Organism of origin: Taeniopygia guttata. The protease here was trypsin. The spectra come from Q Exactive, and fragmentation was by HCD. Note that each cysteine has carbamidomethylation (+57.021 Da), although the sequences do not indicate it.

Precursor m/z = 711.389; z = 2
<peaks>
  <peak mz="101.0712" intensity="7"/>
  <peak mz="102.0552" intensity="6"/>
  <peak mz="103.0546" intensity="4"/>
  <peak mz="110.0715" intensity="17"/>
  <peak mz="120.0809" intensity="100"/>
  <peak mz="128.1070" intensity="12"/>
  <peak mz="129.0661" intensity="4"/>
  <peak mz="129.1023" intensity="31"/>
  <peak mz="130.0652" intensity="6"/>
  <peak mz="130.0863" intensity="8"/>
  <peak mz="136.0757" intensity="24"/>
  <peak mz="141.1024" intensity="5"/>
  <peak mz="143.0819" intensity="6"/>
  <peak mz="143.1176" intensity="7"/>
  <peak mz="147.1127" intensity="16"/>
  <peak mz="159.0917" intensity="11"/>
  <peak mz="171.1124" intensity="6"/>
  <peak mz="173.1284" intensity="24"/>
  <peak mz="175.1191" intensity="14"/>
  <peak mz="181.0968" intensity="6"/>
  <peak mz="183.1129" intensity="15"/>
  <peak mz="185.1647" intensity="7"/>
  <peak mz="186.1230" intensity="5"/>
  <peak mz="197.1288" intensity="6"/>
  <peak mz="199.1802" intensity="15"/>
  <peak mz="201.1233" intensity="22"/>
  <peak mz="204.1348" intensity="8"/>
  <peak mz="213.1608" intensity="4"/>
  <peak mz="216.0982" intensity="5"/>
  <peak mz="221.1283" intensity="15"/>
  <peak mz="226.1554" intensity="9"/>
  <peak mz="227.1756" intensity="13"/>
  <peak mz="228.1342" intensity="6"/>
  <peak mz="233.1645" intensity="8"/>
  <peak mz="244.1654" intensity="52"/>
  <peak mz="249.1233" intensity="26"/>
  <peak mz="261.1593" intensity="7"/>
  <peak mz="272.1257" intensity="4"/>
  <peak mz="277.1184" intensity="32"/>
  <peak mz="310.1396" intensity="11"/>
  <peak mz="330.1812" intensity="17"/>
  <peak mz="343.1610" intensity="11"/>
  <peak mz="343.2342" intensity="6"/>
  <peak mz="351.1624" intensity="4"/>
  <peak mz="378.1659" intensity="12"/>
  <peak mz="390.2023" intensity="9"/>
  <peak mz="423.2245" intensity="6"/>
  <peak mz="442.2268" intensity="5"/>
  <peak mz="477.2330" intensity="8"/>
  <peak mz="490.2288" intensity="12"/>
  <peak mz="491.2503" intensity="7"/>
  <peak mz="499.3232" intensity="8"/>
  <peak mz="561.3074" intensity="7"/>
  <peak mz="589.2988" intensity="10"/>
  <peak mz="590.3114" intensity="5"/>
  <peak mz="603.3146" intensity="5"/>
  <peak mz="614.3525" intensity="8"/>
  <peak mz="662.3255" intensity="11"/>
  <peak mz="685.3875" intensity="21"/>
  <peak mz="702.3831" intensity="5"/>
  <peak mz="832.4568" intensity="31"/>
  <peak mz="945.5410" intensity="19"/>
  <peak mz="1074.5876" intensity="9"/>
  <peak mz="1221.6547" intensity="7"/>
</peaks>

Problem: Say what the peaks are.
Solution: 147.1127 is y1; 244.1654 is y2; 343.2342 is y3; 499.3232 is y4; 614.3525 is y5; 685.3875 is y6; 832.4568 is y7; 945.5410 is y8; 1074.5876 is y9; 1221.6547 is y10; 201.1233 is b2; 477.2330 is b4; 129.1023 is y1-H2O; 130.0863 is y1-NH3; 226.1554 is y2-H2O; 183.1129 is b2-H2O; 330.1812 is b3-H2O; 173.1284 is a2; 702.3831 is prec-H2O++; 197.1288 is internal VP; 221.1283 is internal TF-CO; 233.1645 is internal LF-CO; 249.1233 is internal TF; 261.1593 is internal LF; 272.1257 is internal DK(fo); 277.1184 is internal FE; 343.1610 is internal ADK(fo); 378.1659 is internal TFE; 390.2023 is internal FEL; 442.2268 is internal ADK(fo)V; 490.2288 is internal FADK(fo); 491.2503 is internal TFEL; 102.0552 is imm E; 120.0809 is imm F

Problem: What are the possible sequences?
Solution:
1. VTFELFADK(fo)VPK: probable, 90%